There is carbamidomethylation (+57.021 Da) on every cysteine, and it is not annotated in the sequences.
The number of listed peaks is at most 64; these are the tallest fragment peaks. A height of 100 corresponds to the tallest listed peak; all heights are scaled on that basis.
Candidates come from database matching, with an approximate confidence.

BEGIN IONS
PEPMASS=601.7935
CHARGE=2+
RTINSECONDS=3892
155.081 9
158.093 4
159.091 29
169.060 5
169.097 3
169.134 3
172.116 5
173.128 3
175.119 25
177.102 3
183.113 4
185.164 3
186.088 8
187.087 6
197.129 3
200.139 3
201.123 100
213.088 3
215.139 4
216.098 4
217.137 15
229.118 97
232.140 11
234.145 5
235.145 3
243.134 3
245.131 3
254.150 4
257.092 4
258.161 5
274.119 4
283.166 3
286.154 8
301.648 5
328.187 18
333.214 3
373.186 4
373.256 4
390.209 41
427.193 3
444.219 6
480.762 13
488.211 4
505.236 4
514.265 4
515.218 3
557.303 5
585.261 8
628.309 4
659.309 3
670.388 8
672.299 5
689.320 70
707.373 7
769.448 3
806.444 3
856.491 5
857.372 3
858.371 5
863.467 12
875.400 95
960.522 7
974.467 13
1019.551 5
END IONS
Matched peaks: {"158.093": "y1-NH3", "159.091": "imm(W)", "175.119": "y1", "201.123": "a2", "213.088": "PD internal", "216.098": "SQ internal", "229.118": "b2", "274.119": "WS internal", "286.154": "y2-NH3", "301.648": "y5++", "328.187": "b3", "373.186": "y3-NH3", "390.209": "y3", "488.211": "y4-NH3", "505.236": "y4", "514.265": "b4", "585.261": "y5-NH3", "672.299": "y6-NH3", "689.320": "y6", "858.371": "y7-NH3", "875.400": "y7", "974.467": "y8"}
Peptide call: DLVWSPDSQR
Confidence in the match: 99%
Competing matches: -
Molecular formula: C52H79N15O18; Intensity explained: 72%; Neutral mass: 1201.572 Da

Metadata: Sample details: organism: Eulimnogammarus verrucosus; material: hemocytes. The proteins were cleaved with trypsin. Instrument for these spectra: Q Exactive.